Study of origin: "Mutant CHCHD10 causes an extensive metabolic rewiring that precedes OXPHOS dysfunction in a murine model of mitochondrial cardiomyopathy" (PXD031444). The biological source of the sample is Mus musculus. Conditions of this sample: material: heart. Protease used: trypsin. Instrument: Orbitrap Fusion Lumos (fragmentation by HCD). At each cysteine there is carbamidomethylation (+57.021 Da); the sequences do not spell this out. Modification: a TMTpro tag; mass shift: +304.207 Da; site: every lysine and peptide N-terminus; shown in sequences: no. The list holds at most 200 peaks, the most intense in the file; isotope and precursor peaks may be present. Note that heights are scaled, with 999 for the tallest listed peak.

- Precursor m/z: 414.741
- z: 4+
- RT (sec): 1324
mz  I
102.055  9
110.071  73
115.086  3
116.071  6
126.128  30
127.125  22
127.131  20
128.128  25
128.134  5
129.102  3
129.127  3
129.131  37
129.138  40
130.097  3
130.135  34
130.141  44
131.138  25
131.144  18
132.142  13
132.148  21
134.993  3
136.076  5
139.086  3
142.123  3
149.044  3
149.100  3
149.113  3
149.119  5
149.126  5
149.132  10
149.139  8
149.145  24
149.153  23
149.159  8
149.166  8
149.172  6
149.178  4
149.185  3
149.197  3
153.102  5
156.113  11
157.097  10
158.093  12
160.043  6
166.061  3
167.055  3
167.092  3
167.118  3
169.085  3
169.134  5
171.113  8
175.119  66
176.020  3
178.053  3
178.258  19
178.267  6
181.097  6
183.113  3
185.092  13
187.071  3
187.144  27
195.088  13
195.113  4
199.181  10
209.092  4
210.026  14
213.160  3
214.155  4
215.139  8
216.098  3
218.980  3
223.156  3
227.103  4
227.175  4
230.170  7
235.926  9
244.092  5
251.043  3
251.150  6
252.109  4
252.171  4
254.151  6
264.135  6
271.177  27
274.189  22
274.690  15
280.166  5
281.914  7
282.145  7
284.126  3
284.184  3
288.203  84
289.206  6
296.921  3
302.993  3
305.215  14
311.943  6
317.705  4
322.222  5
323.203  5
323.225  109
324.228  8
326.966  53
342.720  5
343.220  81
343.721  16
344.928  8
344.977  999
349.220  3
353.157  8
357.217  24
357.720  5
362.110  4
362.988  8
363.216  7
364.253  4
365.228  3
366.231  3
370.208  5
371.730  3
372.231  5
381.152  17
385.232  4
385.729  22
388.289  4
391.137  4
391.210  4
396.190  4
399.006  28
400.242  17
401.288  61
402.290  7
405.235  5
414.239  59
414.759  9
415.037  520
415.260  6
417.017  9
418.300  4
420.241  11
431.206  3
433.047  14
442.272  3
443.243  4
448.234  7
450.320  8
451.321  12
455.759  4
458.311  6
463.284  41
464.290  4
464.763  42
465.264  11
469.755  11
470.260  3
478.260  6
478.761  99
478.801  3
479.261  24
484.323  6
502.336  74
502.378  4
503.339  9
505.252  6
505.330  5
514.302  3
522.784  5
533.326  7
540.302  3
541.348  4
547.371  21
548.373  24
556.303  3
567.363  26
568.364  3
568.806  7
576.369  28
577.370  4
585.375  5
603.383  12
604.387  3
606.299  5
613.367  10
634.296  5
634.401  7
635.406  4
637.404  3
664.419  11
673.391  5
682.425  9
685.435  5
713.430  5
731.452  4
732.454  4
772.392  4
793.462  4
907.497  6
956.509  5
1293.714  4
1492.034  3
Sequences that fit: {"ASLHGGEPTTIIR": "99%"}
PTMs: only the fixed ones | Theoretical neutral mass: 1654.9327 Da | Bonds covered: 10 of 12 | Source protein: Nidogen-1 (Nid1, P10493) | Species: Mus musculus | Precursor neutral mass: 1654.935 Da | Stretches of unproven order: A1-S2, G6-E7
Matched peaks: 478.76 b7++, 288.20 y2+, 502.34 y4+, 110.07 immonium H, 175.12 y1+, 401.29 y3+, 130.14 reporter ion, 463.28 b2+, 129.14 reporter ion, 129.13 reporter ion, 130.14 reporter ion, 126.13 reporter ion, 576.37 b3+, 271.18 y2-NH3+, 128.13 reporter ion, 131.14 reporter ion, 479.26 b7++ 13C, 548.37 a3+, 357.22 b4++, 385.73 b5++, 127.13 reporter ion, 132.15 reporter ion, 127.13 reporter ion, 131.14 reporter ion, 381.15 int(HGGE), 305.22 tag ion, 132.14 reporter ion, 158.09 y1-NH3+, 603.38 y5+, 469.76 b7-H2O++, 503.34 y4+ 13C, 682.43 y6-H2O+, 102.06 immonium E, 402.29 y3+ 13C, 568.81 b9-H2O++, 484.32 y4-H2O+, 289.21 y2+ 13C, 956.51 b7+, 357.72 b4++ 13C, 685.44 a4+, 405.24 b6-H2O++, 244.09 int(GGE), 585.38 y5-H2O+, 713.43 b4+, 128.13 reporter ion, 577.37 b3+ 13C, 464.29 b2+ 13C, 252.11 int(HGG), 604.39 y5+ 13C, 470.26 b7-H2O++ 13C, 284.13 int(GEP), 129.13 reporter ion